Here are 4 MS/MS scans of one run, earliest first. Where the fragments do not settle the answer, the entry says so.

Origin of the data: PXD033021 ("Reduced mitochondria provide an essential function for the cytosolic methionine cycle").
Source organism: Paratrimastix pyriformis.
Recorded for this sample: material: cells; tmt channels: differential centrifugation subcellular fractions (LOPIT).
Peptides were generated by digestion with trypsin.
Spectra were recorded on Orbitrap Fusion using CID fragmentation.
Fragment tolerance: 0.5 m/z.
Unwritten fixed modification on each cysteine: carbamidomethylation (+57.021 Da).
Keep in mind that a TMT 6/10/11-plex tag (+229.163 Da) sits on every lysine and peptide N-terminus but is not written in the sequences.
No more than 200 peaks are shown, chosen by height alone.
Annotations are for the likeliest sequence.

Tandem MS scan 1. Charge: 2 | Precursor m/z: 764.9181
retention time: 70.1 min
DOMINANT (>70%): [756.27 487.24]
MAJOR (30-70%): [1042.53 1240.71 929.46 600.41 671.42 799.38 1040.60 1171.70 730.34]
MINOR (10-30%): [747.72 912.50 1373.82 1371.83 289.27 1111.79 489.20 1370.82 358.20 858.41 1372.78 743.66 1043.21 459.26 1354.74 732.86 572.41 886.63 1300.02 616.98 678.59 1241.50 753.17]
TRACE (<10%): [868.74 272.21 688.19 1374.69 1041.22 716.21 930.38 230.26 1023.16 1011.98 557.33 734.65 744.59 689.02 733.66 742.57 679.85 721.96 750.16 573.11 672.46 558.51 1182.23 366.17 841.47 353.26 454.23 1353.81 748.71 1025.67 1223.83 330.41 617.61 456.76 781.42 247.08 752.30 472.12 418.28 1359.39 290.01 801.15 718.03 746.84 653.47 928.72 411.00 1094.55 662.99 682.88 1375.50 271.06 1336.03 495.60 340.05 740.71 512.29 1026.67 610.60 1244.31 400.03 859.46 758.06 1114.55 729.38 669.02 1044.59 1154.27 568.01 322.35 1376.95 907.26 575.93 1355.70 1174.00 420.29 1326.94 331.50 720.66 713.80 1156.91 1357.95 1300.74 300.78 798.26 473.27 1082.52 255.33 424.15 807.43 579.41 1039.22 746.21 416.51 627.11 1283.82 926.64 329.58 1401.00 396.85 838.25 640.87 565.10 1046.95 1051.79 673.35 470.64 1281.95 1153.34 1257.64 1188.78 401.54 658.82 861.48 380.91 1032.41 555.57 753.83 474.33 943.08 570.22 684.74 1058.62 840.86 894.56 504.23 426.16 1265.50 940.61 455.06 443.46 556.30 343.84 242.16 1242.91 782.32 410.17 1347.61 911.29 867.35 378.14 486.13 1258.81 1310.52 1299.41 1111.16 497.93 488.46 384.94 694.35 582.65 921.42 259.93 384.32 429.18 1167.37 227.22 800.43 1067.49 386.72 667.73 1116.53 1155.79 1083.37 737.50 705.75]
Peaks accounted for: 289.27 -> y2, 418.28 -> y3, 489.20 -> y4, 730.34 -> y6, 858.41 -> y7, 929.46 -> y8, 1042.53 -> y9, 1171.70 -> y10, 358.20 -> b1, 487.24 -> b2, 600.41 -> b3, 671.42 -> b4, 799.38 -> b5, 912.50 -> b6, 1040.60 -> b7, 1240.71 -> b9, 1354.74 -> b10, 781.42 -> b5-H2O, 1094.55 -> b8-NH3, 459.26 -> a2, 572.41 -> a3, 756.27 -> precursor-H2O^2+, 672.46 -> b4 isotope, 782.32 -> b5-H2O isotope, 800.43 -> b5 isotope, 859.46 -> y7 isotope, 930.38 -> y8 isotope, 1355.70 -> b10 isotope
Call: QELAQLQAENR - very high
Precursor mass error: +0.5 ppm
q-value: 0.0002
Measured neutral mass: 1527.822 Da

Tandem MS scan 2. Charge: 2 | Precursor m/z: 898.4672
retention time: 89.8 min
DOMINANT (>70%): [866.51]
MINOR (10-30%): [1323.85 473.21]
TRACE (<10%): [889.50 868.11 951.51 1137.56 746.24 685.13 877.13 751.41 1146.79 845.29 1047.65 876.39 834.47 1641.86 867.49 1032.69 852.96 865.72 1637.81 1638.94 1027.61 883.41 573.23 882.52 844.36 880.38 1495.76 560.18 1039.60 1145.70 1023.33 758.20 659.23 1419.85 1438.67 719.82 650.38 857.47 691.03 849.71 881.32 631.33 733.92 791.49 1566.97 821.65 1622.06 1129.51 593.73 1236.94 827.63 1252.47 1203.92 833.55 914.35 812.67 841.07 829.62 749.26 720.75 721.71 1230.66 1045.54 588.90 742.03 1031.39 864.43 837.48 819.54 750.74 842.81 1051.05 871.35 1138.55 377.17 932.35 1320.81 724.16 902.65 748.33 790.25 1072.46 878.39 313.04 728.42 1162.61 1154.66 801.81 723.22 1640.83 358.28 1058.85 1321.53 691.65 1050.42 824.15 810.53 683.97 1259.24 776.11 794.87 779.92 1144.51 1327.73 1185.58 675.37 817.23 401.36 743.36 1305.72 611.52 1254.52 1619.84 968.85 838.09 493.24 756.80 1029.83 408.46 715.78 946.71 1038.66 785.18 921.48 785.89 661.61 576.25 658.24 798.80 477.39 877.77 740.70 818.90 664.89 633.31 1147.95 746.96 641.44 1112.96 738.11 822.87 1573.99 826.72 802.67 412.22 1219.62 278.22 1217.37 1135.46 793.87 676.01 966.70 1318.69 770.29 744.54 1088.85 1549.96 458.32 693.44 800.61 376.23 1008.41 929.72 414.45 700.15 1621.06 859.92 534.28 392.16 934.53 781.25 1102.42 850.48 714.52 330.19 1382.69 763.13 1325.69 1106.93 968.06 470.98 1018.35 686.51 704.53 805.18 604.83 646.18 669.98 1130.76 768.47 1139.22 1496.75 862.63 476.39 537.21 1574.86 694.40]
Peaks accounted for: 1047.65 -> y10, 1145.70 -> y11-NH3, 889.50 -> precursor-H2O^2+
Call: M(ox)VTGDTIATACAIAR - high
Precursor mass error: +1.5 ppm
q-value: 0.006
Measured neutral mass: 1794.920 Da

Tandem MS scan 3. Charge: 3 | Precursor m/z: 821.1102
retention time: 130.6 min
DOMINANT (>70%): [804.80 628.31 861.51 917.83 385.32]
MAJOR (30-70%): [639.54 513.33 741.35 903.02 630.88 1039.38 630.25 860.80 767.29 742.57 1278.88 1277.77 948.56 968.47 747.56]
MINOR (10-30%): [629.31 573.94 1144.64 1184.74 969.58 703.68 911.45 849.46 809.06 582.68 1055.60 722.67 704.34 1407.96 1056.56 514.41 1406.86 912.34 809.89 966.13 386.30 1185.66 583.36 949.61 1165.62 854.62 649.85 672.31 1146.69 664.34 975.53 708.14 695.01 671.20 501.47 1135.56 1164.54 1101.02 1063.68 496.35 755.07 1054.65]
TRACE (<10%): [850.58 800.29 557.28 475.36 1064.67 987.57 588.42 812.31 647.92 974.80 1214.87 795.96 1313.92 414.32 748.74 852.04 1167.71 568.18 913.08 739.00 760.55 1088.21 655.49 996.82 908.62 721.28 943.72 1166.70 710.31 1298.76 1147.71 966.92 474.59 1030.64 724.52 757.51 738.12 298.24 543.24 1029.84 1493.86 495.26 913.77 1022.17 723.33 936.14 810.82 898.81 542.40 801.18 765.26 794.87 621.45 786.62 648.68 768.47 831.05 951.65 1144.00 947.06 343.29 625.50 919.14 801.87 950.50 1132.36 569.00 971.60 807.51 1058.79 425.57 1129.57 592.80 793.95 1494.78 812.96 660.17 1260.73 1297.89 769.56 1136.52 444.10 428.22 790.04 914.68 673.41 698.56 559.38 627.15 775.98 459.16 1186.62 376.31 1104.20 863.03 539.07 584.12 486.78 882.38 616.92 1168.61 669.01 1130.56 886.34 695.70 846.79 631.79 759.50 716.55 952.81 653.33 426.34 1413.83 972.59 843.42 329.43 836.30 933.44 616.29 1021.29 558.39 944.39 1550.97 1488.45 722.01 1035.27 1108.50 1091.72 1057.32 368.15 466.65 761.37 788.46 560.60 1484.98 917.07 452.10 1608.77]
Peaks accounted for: 385.32 -> y3, 513.33 -> y4, 628.31 -> y5, 741.35 -> y6, 854.62 -> y7, 911.45 -> y8, 968.47 -> y9, 1055.60 -> y10, 1184.74 -> y11, 649.85 -> y12^2+, 343.29 -> b1, 414.32 -> b2, 501.47 -> b3, 664.34 -> b4, 849.46 -> b6, 948.56 -> b7, 1063.68 -> b8, 1164.54 -> b9, 1277.77 -> b10, 639.54 -> b10^2+, 1406.86 -> b11, 1493.86 -> b12, 747.56 -> b12^2+, 804.80 -> b14^2+, 860.80 -> b15^2+, 917.83 -> b16^2+, 1039.38 -> b18^2+, 496.35 -> y4-NH3, 1146.69 -> b9-H2O, 695.01 -> b11-H2O^2+, 966.13 -> b17-H2O^2+, 704.34 -> b11^2+ or b5-NH3, 514.41 -> y4 isotope, 629.31 -> y5 isotope, 850.58 -> b6 isotope, 912.34 -> y8 isotope, 949.61 -> b7 isotope, 1056.56 -> y10 isotope, 1064.67 -> b8 isotope, 1147.71 -> b9-H2O isotope, 1185.66 -> y11 isotope, 1278.88 -> b10 isotope, 1407.96 -> b11 isotope, 1494.78 -> b12 isotope
Call: LASYGQVDTIESGGLLDQPIR - very high
Precursor mass error: +1.0 ppm
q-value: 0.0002
Measured neutral mass: 2460.309 Da

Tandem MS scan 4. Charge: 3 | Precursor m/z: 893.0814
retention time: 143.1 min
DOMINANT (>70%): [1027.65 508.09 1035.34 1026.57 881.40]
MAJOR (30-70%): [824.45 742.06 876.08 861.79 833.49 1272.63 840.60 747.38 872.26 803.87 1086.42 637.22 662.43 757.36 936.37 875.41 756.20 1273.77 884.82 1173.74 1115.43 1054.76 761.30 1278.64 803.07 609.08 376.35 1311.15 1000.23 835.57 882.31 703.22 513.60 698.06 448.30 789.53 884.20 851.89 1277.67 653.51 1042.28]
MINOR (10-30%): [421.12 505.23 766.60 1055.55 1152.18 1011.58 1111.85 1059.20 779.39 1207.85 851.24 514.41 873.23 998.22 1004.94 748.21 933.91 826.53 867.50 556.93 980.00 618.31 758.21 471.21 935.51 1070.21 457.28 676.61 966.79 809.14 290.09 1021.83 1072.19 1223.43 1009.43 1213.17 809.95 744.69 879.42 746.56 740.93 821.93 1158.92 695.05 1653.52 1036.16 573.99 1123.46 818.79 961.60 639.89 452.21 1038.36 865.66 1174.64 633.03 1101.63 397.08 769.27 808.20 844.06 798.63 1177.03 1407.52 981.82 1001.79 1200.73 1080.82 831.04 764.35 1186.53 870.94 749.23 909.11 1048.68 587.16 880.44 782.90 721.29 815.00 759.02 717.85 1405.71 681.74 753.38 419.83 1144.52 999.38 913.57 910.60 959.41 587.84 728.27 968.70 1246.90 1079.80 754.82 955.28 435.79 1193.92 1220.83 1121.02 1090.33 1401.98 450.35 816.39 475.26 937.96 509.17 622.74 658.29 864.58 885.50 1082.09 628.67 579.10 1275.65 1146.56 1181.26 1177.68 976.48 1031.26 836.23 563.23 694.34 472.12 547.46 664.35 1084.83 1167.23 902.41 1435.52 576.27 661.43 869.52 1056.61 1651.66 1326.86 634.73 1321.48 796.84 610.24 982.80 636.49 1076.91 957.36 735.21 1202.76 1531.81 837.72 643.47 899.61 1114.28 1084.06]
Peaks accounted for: 290.09 -> y2, 421.12 -> y3, 508.09 -> y4, 609.08 -> y5, 756.20 -> y6, 884.20 -> y7, 1146.56 -> y9, 1277.67 -> y10, 703.22 -> y11^2+, 1651.66 -> y13, 826.53 -> y13^2+, 1054.76 -> y17^2+, 913.57 -> b6, 1026.57 -> b7, 1173.74 -> b8, 1272.63 -> b9, 1531.81 -> b11, 766.60 -> b11^2+, 961.60 -> b14^2+, 1035.34 -> b15^2+, 509.17 -> y4 isotope, 610.24 -> y5 isotope, 1174.64 -> b8 isotope, 1273.77 -> b9 isotope
Call: QNPENTIFVQMM(ox)DQFTSMDR - moderate or QNPENTIFVQM(ox)MDQFTSMDR - very low
Positional isomers that this scan does not fully resolve.
Measured neutral mass: 2676.222 Da